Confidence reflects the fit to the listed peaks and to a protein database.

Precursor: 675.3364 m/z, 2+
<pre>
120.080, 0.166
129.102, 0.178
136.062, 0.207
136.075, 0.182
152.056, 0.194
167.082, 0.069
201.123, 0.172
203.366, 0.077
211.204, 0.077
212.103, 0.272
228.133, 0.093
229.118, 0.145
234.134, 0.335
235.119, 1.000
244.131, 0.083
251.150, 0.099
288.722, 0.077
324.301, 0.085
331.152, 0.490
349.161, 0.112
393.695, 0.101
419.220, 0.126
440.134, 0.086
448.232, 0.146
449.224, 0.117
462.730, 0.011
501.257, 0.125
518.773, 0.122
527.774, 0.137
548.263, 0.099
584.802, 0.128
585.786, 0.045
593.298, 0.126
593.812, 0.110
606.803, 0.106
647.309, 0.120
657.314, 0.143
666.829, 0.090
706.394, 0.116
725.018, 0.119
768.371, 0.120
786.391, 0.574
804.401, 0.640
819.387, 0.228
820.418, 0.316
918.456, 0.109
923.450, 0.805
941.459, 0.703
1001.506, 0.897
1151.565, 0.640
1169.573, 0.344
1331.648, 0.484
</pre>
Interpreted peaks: y5+ (647.309); y9+ (1001.506); y9++ (501.257); y11++ +PN (606.803); b2+ +HP (235.119); b3+ +N (349.161); b8+ (804.401); b9+ +H (941.459); b10++ +L (527.774); b11++ +N (584.802); b3-H2O+ (331.152); b8-H2O+ (786.391); b8-H2O++ (393.695); b9-H2O+ (923.450); b10-H2O++ (518.773); b11-NH3+ (1151.565); int SI (201.123); int PN (212.103); int LN (228.133); int HL (251.150); Imm-Y (136.075)
Interpretation: HPNPGSITHLNY 99%
Calculated monoisotopic mass: 1348.6524 Da | Precursor mass error: +4.3 ppm | Share of listed intensity explained: 62% | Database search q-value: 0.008 | Source protein: Mediator of RNA polymerase II transcription subunit 12 (MED12, Q93074) | Observed mass: 1348.658 Da | Order not shown by the fragments: P4-I7

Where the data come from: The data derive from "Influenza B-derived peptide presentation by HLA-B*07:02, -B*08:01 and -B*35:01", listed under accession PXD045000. Species of origin: Homo sapiens. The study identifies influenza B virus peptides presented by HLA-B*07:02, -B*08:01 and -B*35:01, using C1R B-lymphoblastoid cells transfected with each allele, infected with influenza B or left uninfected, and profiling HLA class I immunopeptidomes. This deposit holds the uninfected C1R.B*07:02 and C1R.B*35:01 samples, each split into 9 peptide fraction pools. Recorded for this sample: strain: C1R.B*35:01; material: B-lymphoblastoid cells; genotype: transfected with HLA-B*35:01; treatment: uninfected; extract: HLA class I peptides immunopurified with W6/32 antibody; fraction: pool 6. Measurement was carried out with no protease digestion. Spectra were acquired on Q Exactive.